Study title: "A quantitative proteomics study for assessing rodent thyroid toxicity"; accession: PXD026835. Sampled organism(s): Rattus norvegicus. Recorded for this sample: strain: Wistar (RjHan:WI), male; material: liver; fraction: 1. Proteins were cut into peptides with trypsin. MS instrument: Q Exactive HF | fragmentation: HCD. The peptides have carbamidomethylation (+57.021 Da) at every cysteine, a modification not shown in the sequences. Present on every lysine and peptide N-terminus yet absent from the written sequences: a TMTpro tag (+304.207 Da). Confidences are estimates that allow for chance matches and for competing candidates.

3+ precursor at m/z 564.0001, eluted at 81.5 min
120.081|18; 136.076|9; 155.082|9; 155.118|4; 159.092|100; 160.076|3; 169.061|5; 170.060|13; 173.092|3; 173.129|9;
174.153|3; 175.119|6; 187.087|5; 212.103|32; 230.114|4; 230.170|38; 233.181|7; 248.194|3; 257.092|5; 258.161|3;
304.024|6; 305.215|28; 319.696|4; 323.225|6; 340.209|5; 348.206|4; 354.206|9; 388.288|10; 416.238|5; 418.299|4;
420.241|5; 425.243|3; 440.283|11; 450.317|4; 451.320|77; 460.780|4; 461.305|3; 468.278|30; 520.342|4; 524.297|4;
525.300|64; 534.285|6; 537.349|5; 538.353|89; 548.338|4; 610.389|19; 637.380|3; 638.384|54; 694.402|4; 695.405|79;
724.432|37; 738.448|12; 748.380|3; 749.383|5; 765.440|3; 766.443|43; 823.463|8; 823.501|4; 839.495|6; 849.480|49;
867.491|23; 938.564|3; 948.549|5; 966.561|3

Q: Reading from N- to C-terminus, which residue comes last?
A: Lysine [K].

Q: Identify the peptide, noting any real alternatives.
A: YGLGATVWSK
Probability: 99%

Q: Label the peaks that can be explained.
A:
imm Y 136.076
AT-H2O internal 155.082
imm W 159.092
AT internal 173.092
GAT-H2O internal 212.103
GAT internal 230.114
tag ion 305.215
y3-NH3^2+ 354.206
a1 440.283
y1 451.320
b1 468.278
y2-H2O 520.342
b2 525.300
y2 538.353
a3 610.389
b3 638.384
b4 695.405
y3 724.432
a5 738.448
b5 766.443
y4 823.501
a6 839.495
b6-H2O 849.480
b6 867.491
a7 938.564
b7-H2O 948.549
b7 966.561

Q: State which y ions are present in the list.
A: y1, y2, y3 and y4.